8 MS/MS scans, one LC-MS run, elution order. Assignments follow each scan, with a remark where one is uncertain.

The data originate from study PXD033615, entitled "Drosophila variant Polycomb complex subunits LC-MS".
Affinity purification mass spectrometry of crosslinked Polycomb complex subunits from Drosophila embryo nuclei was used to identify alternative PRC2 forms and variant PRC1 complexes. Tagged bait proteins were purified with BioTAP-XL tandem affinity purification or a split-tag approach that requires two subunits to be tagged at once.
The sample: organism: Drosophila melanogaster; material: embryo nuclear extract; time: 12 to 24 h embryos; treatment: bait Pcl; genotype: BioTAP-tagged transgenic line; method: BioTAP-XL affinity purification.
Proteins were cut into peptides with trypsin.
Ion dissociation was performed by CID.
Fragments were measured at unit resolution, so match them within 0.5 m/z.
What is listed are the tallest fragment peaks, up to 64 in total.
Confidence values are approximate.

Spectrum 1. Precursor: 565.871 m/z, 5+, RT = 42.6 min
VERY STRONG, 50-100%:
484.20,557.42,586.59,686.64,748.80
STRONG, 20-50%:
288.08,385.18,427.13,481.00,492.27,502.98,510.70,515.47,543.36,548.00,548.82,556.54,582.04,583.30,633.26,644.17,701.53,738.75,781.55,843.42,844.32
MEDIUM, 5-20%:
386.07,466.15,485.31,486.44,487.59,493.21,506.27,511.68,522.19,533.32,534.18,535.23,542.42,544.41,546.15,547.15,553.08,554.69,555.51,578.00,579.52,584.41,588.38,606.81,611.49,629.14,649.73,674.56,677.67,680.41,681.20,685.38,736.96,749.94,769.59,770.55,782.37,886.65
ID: unassigned
Neutral mass: 2824.319 Da

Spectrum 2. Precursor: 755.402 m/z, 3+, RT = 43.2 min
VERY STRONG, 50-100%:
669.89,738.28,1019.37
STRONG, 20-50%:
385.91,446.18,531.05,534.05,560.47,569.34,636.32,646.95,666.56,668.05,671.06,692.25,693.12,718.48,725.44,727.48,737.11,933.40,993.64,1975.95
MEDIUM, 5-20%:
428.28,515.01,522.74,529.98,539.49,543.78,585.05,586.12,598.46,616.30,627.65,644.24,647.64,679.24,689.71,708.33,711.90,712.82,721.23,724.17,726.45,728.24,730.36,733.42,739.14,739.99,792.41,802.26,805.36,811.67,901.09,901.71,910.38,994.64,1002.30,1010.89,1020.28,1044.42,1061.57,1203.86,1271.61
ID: NIGLKPIEQPLQQSASNPDSK 90%
Calculated mass: 2263.1808 Da | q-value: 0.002 | Neutral mass: 2263.184 Da | Stretches of unproven order: N1-I2, G3-Q9, P10-L11, A15-S16, P18-K21
Marked peaks:
428.28,y4-H2O
446.18,y4
560.47,y5
636.32,y12++
666.56,b12++
718.48,y7
730.36,b13++
805.36,y8
901.09,b17-H2O++
910.38,b17++
933.40,y9
993.64,b9
994.64,b9 isotope
1019.37,y19++
1061.57,y10
1203.86,b11
1271.61,y12

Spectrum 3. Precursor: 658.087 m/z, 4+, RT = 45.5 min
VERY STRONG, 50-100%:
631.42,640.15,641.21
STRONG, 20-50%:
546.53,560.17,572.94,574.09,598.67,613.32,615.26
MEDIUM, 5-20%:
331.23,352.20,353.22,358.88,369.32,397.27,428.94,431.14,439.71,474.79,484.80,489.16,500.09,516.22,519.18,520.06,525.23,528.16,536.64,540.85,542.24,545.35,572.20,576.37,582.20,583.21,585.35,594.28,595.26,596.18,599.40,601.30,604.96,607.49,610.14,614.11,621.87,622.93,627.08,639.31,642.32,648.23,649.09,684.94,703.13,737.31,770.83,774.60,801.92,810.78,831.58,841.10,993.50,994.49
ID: VQVHADIDDPNISGSLHGNEIISAK 90%
Calculated mass: 2628.3144 Da | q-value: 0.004 | Neutral mass: 2628.319 Da | Stretches of unproven order: V1-D8, N11-S13, G14-L16, H17-K25
Marked peaks:
439.71,b8++
484.80,y9++
613.32,y12++
703.13,b13++
770.83,y15++
993.50,b9

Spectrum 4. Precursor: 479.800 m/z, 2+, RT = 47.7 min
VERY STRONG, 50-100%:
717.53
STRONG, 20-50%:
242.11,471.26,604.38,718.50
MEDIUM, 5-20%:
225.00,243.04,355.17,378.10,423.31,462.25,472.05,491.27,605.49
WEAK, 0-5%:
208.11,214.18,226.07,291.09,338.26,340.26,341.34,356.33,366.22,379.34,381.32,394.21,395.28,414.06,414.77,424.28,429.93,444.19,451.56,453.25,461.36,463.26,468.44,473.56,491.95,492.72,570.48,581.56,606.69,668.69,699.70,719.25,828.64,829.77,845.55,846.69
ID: LQLLLSGSK 99%
Calculated mass: 957.5859 Da | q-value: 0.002 | Neutral mass: 957.585 Da | Stretches of unproven order: S6-K9
Marked peaks:
225.00,b2-NH3
242.11,b2
338.26,b3-NH3
355.17,b3
356.33,b3 isotope
378.10,y4
423.31,y8++
468.44,b4
491.27,y5
581.56,b5
604.38,y6
605.49,y6 isotope
717.53,y7
718.50,y7 isotope
845.55,y8
846.69,y8 isotope

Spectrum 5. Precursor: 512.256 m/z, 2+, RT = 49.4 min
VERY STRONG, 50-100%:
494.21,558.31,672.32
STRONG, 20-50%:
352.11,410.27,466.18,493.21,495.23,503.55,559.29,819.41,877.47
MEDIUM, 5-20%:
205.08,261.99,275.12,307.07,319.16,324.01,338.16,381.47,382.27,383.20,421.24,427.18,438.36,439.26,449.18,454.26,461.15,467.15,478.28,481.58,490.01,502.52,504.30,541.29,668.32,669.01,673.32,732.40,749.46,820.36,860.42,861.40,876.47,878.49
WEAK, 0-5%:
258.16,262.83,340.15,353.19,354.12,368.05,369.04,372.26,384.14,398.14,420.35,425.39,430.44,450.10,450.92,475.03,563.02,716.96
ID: FGFNPWQK 99%
Calculated mass: 1022.4974 Da | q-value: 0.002 | Neutral mass: 1022.497 Da | Stretches of unproven order: none
Marked peaks:
205.08,b2
258.16,y2-NH3
275.12,y2
352.11,b3
353.19,b3 isotope
410.27,y6++
449.18,b4-NH3
461.15,y3
466.18,b4
467.15,b4 isotope
503.55,p-H2O++
541.29,y4-NH3
558.31,y4
559.29,y4 isotope
672.32,y5
673.32,y5 isotope
732.40,b6-NH3
749.46,b6
819.41,y6
820.36,y6 isotope
860.42,b7-NH3
876.47,y7
877.47,b7
878.49,b7 isotope

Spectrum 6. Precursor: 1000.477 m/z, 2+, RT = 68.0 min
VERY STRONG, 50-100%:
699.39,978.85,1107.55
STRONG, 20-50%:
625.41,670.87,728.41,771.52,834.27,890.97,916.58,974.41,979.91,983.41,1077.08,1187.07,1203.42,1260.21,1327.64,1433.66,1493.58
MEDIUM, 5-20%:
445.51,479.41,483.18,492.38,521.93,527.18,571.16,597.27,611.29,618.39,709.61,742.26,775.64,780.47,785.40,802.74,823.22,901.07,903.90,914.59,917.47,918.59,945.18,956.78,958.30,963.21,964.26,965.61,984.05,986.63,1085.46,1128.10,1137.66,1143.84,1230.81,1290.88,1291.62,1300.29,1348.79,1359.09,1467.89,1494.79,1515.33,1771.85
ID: unassigned
Neutral mass: 1998.939 Da

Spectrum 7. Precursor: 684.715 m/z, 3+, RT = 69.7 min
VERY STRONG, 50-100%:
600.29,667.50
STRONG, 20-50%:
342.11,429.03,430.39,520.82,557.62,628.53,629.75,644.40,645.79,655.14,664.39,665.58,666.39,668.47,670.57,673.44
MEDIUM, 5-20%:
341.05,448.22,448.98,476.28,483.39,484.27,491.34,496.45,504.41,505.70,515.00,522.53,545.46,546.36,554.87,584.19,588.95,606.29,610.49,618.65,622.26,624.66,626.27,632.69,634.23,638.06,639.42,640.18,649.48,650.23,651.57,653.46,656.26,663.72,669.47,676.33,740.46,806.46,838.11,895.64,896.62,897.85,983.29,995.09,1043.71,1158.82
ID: LPTLAPFVGFNPLQNPAAGK 90%
Calculated mass: 2051.1204 Da | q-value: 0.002 | Neutral mass: 2051.123 Da | Stretches of unproven order: L1-A5, P6-F7, V8-G9, P12-K20
Marked peaks:
496.45,b5
522.53,b10++
667.50,y7-H2O
668.47,y7-H2O isotope
740.46,b7
895.64,y9
896.62,b9
1043.71,b10

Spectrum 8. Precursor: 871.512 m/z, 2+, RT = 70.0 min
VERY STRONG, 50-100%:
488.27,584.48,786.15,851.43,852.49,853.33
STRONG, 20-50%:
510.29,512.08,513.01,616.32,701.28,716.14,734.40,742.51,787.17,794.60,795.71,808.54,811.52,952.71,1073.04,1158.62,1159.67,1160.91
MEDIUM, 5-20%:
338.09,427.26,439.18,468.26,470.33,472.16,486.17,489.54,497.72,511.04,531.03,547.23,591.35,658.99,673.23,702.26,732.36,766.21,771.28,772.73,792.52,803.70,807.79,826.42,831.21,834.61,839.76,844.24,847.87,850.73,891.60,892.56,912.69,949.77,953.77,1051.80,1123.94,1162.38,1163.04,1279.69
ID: SYLVDLVTGPIPLINK 90%
Calculated mass: 1741.0026 Da | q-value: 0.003 | Neutral mass: 1741.009 Da | Stretches of unproven order: S1-V4, D5-L6, P10-I11, P12-K16
Marked peaks:
470.33,y4-NH3
584.48,y5
794.60,y7
795.71,y7 isotope
834.61,y8-NH3
851.43,y8
852.49,y8 isotope
891.60,b8
892.56,b8 isotope
952.71,y9
953.77,y9 isotope
1051.80,y10
1158.62,b11
1159.67,b11 isotope
1279.69,y12